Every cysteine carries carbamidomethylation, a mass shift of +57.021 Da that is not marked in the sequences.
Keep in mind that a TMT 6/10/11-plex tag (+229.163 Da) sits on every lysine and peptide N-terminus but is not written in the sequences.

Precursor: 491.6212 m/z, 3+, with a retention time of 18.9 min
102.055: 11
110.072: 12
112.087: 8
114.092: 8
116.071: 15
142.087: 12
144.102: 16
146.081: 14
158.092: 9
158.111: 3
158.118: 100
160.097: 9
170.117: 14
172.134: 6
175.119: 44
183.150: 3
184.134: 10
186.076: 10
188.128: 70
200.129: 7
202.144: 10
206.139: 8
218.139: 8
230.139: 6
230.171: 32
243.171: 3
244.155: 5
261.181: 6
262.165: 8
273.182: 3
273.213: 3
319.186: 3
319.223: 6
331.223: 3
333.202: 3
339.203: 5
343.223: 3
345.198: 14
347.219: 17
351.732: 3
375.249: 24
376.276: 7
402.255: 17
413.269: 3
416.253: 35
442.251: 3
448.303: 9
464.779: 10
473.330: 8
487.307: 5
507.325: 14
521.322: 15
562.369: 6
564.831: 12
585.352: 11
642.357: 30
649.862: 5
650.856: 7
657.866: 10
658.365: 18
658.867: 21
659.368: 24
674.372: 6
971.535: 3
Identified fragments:
175.119: y1 +R
642.357: y5
564.831: y7++ +KE
345.198: b1 +D
351.732: b2++ +K
416.253: b3++ +E
464.779: b4++ +P
521.322: b5++ +L
585.352: b6++ +Q
158.092: y1-NH3
339.203: internal PLQ
102.055: imm. E
112.087: imm. R-NH3
230.171: cleaved tag
Likeliest peptide: DKEPLQER (confidence 99%)
Mods: only the fixed ones
Formula: C58[13C]8H111N15[15N]2O20
Mass error: +1.2 ppm
Explained intensity: 29%
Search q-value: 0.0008
Protein's organism: Mus musculus
Residues the ladder does not order: none

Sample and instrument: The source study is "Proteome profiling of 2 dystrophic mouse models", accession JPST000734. The sample derives from Mus musculus. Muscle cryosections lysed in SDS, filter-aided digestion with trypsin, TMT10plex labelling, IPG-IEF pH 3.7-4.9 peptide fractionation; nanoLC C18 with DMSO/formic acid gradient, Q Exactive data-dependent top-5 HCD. The sample: strain: C57BL/6 background; material: tibialis anterior muscle; health: mixed: healthy and Duchenne muscular dystrophy models; time: 80 weeks of age; multiplexed genotypes: wild type, mdx, mdx52 (3 mice each); fraction: IEF fraction 59. The digesting enzyme was trypsin. Acquisition: HCD on Q Exactive.